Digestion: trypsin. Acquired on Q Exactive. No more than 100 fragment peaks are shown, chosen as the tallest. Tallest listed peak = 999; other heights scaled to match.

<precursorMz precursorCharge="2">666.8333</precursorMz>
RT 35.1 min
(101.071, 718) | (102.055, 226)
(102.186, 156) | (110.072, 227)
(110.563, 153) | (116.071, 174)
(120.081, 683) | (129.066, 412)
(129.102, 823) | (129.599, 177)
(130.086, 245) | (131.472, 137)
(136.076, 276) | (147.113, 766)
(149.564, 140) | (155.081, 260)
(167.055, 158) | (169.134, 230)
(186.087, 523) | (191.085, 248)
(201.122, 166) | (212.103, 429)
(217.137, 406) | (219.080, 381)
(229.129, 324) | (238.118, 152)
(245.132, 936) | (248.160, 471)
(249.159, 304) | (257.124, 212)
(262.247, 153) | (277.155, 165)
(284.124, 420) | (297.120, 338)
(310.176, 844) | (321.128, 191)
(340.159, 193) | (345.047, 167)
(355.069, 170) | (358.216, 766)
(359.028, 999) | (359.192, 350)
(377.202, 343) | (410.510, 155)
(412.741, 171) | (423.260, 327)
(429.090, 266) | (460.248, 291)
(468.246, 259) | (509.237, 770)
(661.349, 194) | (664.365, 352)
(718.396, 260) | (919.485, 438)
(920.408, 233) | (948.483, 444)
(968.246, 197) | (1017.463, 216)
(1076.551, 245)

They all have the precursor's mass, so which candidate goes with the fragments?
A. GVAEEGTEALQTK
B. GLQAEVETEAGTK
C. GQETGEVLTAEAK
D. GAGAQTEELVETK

Final answer: D, GAGAQTEELVETK. b and y ions with a match: 2 for A, 2 for B, 2 for C and 9 for D.

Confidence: 0.99
Fragment ions:
m/z 147.113: y1
m/z 248.160: y2
m/z 377.202: y3
m/z 718.396: y6
m/z 948.483: y8
m/z 1076.551: y9
m/z 129.066: b2
m/z 186.087: b3
m/z 257.124: b4
m/z 129.102: y1-H2O
m/z 130.086: y1-NH3
m/z 359.192: y3-H2O
m/z 101.071: a2
m/z 229.129: a4
m/z 102.055: Imm-E